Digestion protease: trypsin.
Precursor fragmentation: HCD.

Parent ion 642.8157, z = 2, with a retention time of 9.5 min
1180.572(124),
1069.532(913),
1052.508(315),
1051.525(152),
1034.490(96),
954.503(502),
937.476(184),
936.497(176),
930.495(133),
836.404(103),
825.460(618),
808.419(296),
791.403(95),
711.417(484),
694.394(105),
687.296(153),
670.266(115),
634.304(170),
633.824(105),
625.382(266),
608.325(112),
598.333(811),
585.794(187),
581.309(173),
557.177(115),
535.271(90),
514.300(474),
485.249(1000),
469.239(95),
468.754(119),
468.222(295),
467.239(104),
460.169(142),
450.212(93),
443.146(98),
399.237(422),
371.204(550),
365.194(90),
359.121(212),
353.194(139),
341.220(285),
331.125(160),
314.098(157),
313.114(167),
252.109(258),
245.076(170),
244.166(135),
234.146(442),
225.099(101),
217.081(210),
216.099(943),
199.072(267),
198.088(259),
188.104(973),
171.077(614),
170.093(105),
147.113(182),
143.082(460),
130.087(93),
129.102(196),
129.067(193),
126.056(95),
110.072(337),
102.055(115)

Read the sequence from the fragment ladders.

Precursor neutral mass is 1283.617 Da (m/z 642.8157, charge state 2+).

The y ions, taken from the C-terminus, build up from water plus a proton (19.018):
y1 147.113: +128.095 = K
y2 234.146: +87.033 = S
y3 371.204: +137.058 = H
y4 485.249: +114.045 = N
y5 598.333: +113.084 = L/I
y6 711.417: +113.084 = L/I
y7 825.460: +114.043 = N
y8 954.503: +129.043 = E
y9 1069.532: +115.029 = D
From the final y ion to the whole peptide (MH+): 215.09 = a gap that may be N + T, or Q + S (this step gives no order)

Series: b; read from: N-terminus; start: a proton (1.007):
b2 216.099: +215.092 = a gap that may be N + T, or Q + S (this step gives no order)
b3 331.125: +115.026 = D
b4 460.169: +129.044 = E
b6 687.296: +227.127 = a gap that may be A + R, or L/I + N, or Q + V (this step gives no order)

From these steps alone: [215.092]DENLLNHSK. Leu and Ile weigh the same, so both are written L.

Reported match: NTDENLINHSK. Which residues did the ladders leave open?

NT accounts for the 215.092 gap (calc. 215.091).
Peptide mass: 1283.611 Da (calculated).

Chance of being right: 0.99
Fragment matches: y1 = 147.113, y2 = 234.146, y3 = 371.204, y4 = 485.249, y5 = 598.333, y6 = 711.417, y7 = 825.460, y8 = 954.503, y9 = 1069.532, y9 2+ = 535.271, y10 2+ = 585.794, b2 = 216.099, b3 = 331.125, b4 = 460.169, b6 = 687.296, y1-H2O = 129.102, y1-NH3 = 130.087, y3-H2O = 353.194, y4-H2O = 467.239, y4-NH3 = 468.222, y5-NH3 = 581.309, y6-NH3 = 694.394, y8-H2O = 936.497, y8-NH3 = 937.476, y8-H2O 2+ = 468.754, y8-NH3 2+ = 469.239, y9-H2O = 1051.525, y9-NH3 = 1052.508, b2-H2O = 198.088, b2-NH3 = 199.072, b3-H2O = 313.114, b3-NH3 = 314.098, b4-NH3 = 443.146, b6-NH3 = 670.266, a2 = 188.104, parent-NH3 2+ = 634.304, int TD = 217.081, int HS = 225.099, int DE = 245.076, int NH = 252.109, int NLI = 341.220, int DEN = 359.121, int INH = 365.194, immonium E = 102.055, immonium H = 110.072